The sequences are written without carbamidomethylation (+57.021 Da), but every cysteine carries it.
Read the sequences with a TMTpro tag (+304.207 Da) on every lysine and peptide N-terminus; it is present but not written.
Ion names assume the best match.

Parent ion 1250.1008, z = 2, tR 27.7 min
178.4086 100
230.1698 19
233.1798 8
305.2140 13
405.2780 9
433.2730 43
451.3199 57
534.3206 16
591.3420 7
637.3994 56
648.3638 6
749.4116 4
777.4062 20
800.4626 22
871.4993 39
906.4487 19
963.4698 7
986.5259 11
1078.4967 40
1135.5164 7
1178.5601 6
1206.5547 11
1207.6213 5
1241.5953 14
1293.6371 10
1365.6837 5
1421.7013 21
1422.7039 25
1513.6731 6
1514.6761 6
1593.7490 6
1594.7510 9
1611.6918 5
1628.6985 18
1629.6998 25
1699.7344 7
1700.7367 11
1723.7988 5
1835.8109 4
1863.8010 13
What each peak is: {"451.3199": "y1+", "637.3994": "y2+", "800.4626": "y3+", "871.4993": "y4+", "986.5259": "y5+", "1293.6371": "y8+", "1421.7013": "y10+", "1593.7490": "y12+", "433.2730": "b1+", "534.3206": "b2+", "591.3420": "b3+", "648.3638": "b4+", "777.4062": "b5+", "906.4487": "b6+", "963.4698": "b7+", "1078.4967": "b8+", "1135.5164": "b9+", "1206.5547": "b10+", "1513.6731": "b13+", "1628.6985": "b14+", "1699.7344": "b15+", "405.2780": "a1+", "749.4116": "a5+", "1178.5601": "a10+", "1241.5953": "parent-NH3++", "305.2140": "cleaved tag", "1422.7039": "y10+ 13C", "1514.6761": "b13+ 13C", "1594.7510": "y12+ 13C", "1629.6998": "b14+ 13C", "1700.7367": "b15+ 13C"}
Likeliest peptide: QTGGEEGDGASGYDAYWK [very high]
PTMs: only the fixed ones; Formula: C97[13C]14H161N23[15N]4O38; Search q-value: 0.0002; Organism: Homo sapiens; Precursor neutral mass: 2498.187 Da; Order not shown by the fragments: S11-Y13

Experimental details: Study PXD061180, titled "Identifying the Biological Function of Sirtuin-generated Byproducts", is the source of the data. This one is from Homo sapiens. Conditions of this sample: strain: HCT116; material: cell lysate; extract: soluble fraction after 48-58 °C heat gradient; multiplexed treatments: water control, O-acetyl-ADP-ribose, ADP-ribose, nicotinamide, NAD, AMP (1 mM each). Cleaved with trypsin. Mass spectrometer: Orbitrap Fusion Lumos. Fragmentation method: HCD.